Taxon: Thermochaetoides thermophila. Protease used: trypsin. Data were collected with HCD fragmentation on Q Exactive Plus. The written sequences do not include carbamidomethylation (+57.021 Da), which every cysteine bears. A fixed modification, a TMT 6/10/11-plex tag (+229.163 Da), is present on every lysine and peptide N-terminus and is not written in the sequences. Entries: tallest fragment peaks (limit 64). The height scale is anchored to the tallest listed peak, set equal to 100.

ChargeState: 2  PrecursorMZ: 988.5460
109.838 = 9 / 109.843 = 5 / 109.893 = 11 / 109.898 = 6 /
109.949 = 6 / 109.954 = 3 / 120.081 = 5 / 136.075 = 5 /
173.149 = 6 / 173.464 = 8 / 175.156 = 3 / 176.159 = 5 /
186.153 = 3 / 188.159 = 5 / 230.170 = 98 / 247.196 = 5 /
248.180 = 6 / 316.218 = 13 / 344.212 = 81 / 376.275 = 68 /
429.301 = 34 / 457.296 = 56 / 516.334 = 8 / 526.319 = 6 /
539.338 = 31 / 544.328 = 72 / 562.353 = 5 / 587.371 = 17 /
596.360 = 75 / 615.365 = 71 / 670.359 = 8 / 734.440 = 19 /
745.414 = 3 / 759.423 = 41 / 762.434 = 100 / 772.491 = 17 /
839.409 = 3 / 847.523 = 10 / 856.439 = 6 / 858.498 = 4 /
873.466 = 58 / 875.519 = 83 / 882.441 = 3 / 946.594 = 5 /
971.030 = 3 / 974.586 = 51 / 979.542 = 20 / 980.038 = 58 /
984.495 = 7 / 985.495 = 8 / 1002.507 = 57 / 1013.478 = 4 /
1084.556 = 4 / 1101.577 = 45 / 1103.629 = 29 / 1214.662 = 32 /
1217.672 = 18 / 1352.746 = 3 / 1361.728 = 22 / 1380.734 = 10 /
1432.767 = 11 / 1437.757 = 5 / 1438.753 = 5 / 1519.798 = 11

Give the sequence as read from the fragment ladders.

The precursor's neutral mass is 1975.077 Da, given m/z 988.5460 and charge 2+.

Series: y; read from: C-terminus; start: water plus a proton (19.018):
y1 376.275: +357.257 = K(+229.16)
y2 539.338: +163.063 = Y
y3 596.360: +57.022 = G
y4 759.423: +163.063 = Y
y5 873.466: +114.043 = N
y6 1002.507: +129.041 = E
y7 1101.577: +99.070 = V
y8 1214.662: +113.085 = L/I
y9 1361.728: +147.066 = F
y10 1432.767: +71.039 = A
y11 1519.798: +87.031 = S
From the last y ion to the whole peptide (MH+): 456.29 = perhaps A + R, or L/I + N, or Q + V, after taking off the terminal +229.16 (order unknown)

Beginning at a proton (1.007), read the b ions from the N-terminus:
b1 344.212: +343.205 = N with the terminal +229.16
b2 457.296: +113.084 = L/I
b3 544.328: +87.032 = S
b4 615.365: +71.037 = A
b5 762.434: +147.069 = F
b6 875.519: +113.085 = L/I
b7 974.586: +99.067 = V
b8 1103.629: +129.043 = E
b9 1217.672: +114.043 = N
b10 1380.734: +163.062 = Y
b11 1437.757: +57.023 = G
Last b ion to MH+ minus water: 520.32 = perhaps K(+229.16) + Y (order unknown)

Answer: the peptide is NLSAFLVENYGYK, with calculated mass 1975.082 Da. These steps cannot tell L from I.

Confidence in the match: 0.99
What each peak is: 376.275 y1 | 539.338 y2 | 596.360 y3 | 759.423 y4 | 873.466 y5 | 1002.507 y6 | 1101.577 y7 | 1214.662 y8 | 1361.728 y9 | 1432.767 y10 | 1519.798 y11 | 344.212 b1 | 457.296 b2 | 544.328 b3 | 615.365 b4 | 762.434 b5 | 875.519 b6 | 974.586 b7 | 1103.629 b8 | 1217.672 b9 | 1380.734 b10 | 1437.757 b11 | 856.439 y5-NH3 | 984.495 y6-H2O | 1084.556 y7-NH3 | 526.319 b3-H2O | 745.414 b5-NH3 | 858.498 b6-NH3 | 316.218 a1 | 429.301 a2 | 516.334 a3 | 587.371 a4 | 734.440 a5 | 847.523 a6 | 946.594 a7 | 1352.746 a10 | 979.542 p-H2O^2 | 980.038 p-NH3^2 | 120.081 Imm-F | 136.075 Imm-Y | 230.170 intact tag | 985.495 y6-H2O 13C | 1438.753 b11 13C